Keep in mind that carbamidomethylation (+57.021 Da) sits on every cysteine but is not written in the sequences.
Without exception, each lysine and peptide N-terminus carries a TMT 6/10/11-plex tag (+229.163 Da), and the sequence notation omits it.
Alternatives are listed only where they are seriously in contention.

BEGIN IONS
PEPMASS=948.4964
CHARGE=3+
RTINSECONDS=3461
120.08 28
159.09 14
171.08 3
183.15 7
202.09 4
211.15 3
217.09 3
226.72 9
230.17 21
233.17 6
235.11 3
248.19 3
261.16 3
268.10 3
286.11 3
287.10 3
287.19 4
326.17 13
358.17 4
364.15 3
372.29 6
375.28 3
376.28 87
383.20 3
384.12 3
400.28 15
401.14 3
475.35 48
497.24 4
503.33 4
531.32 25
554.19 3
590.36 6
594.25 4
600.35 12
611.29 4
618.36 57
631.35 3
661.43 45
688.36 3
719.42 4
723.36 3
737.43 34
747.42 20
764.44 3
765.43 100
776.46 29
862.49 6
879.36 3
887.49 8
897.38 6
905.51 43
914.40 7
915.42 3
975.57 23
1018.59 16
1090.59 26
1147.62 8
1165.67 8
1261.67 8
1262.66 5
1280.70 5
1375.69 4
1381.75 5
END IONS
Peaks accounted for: y1 +K (376.28) | y2 +V (475.35) | y3 +W (661.43) | y4 +D (776.46) | y5 +E (905.51) | y6 +I (1018.59) | y7 +F (1165.67) | y8 +D (1280.70) | y9 +T (1381.75) | b1 +G (287.19) | b2 +L (400.28) | b3 +M (531.32) | b4 +S (618.36) | b5 +F (765.43) | b7 +PL (975.57) | b8 +D (1090.59) | b9 +G (1147.62) | b10 +N (1261.67) | y5-H2O (887.49) | b4-H2O (600.35) | b5-H2O (747.42) | a2 (372.29) | a3 (503.33) | a4 (590.36) | a5 (737.43) | internal PL-CO (183.15) | internal NS (202.09) | internal PL (211.15) | internal TD (217.09) | internal FI-CO (233.17) | internal SF (235.11) | internal FI (261.16) | internal DGN (287.10) | internal PLD (326.17) | internal IED (358.17) | internal TDF (364.15) | internal PLDG (383.20) | internal DGNN (401.14) | internal PLDGN (497.24) | internal PLDGNN (611.29) | Imm-F (120.08) | Imm-W (159.09) | intact tag (230.17) | b10 iso1 (1262.66)
Top candidate: GLMSFPLDGNNSTDFIEDWVK (99%)
Modifications: only the fixed ones
Formula: C123[13C]8H197N27[15N]2O39S
Backbone bonds with an ion: 18 of 20
Order taken from the database: P6-L7, N11-S12

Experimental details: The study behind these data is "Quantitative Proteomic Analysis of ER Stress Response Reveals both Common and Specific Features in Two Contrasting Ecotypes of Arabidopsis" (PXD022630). Species sampled: Arabidopsis thaliana. Experimental condition: material: whole seedlings. Protease used: trypsin. Note that the data were acquired on Q Exactive with HCD fragmentation.